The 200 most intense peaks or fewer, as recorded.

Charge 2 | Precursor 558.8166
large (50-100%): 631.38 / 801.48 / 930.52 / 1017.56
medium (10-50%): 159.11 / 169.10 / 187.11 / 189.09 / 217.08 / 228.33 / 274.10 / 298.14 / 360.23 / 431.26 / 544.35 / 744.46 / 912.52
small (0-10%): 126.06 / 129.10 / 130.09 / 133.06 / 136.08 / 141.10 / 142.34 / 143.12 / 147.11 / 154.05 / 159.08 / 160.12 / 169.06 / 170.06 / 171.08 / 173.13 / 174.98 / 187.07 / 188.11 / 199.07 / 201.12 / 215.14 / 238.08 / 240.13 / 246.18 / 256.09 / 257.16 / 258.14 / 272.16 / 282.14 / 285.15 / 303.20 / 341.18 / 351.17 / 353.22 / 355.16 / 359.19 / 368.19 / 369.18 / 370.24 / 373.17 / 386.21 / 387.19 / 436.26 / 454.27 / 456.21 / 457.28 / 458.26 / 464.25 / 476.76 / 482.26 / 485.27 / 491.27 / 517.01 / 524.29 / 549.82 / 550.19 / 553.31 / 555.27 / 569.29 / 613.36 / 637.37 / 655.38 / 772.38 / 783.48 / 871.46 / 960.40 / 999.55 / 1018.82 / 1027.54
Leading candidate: VSEGLSLAGGVK [99%]
PTMs: none
Formula: C48H85N13O17
Mass error: +0.0 ppm
Backbone bonds with an ion: 11 of 11
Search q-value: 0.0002
Source protein: PilA1 (pilA1, D4P8A2)
Protein's organism: Kingella kingae
Neutral mass: 1115.619 Da
Order not shown by the fragments: none
What each peak is:
* 147.11 = y1
* 246.18 = y2
* 303.20 = y3
* 360.23 = y4
* 431.26 = y5
* 544.35 = y6
* 631.38 = y7
* 744.46 = y8
* 801.48 = y9
* 930.52 = y10
* 1017.56 = y11
* 187.11 = b2
* 373.17 = b4
* 129.10 = y1-H2O
* 130.09 = y1-NH3
* 613.36 = y7-H2O
* 783.48 = y9-H2O
* 912.52 = y10-H2O
* 999.55 = y11-H2O
* 169.10 = b2-H2O
* 298.14 = b3-H2O
* 355.16 = b4-H2O
* 555.27 = b6-H2O
* 159.11 = a2
* 173.13 = LS-CO internal
* 189.09 = SE-CO internal
* 199.07 = SE-H2O internal
* 201.12 = LS internal
* 217.08 = SE internal
* 240.13 = GLS-H2O internal
* 256.09 = SEG-H2O internal
* 258.14 = GLS internal
* 272.16 = SLA internal
* 274.10 = SEG internal
* 387.19 = SEGL internal
* 160.12 = a2+i
* 188.11 = b2+i

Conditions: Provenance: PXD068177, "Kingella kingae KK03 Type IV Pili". The specimen is from Kingella kingae PYKK081. Conditions of this sample: strain: KK03; genotype: wild type; material: purified type IV pili; medium: chocolate agar. The protein sample was treated with trypsin for digestion. The peptides were measured on Orbitrap Exploris 480.